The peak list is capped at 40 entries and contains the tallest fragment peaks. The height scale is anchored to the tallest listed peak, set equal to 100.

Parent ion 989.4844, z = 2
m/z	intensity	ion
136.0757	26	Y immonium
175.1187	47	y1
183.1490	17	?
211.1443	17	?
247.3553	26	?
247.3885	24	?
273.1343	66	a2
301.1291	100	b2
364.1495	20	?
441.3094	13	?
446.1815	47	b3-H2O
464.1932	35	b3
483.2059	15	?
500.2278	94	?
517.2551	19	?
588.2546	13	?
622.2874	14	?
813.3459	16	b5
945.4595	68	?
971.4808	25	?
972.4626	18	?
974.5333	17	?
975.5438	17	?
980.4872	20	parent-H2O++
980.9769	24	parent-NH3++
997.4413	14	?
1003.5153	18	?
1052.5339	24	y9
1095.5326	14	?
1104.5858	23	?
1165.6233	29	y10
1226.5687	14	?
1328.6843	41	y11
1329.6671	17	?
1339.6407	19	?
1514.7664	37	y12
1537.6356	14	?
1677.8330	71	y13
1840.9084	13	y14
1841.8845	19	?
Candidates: {"HYYWYLTNSGIEYLR": "90%"}
Chemical formula: C95H128N22O25; Monoisotopic mass: 1976.9421 Da; Explained intensity: 51%; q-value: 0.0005; Neutral mass: 1976.954 Da; Order not fixed by the main ion series: T7-L14

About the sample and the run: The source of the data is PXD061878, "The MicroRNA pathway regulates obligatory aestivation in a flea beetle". Sample source (organism): Psylliodes chrysocephalus. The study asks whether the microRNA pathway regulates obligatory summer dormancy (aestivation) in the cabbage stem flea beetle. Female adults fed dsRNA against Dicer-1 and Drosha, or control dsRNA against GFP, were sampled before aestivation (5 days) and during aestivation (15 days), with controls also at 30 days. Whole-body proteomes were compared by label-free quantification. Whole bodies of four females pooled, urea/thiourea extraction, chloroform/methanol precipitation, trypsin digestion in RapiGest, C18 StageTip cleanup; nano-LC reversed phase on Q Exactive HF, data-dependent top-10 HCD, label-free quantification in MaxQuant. Conditions of this sample: material: whole body, adult females (pool of 4). Peptides were generated by digestion with trypsin. Fragmentation was carried out by HCD.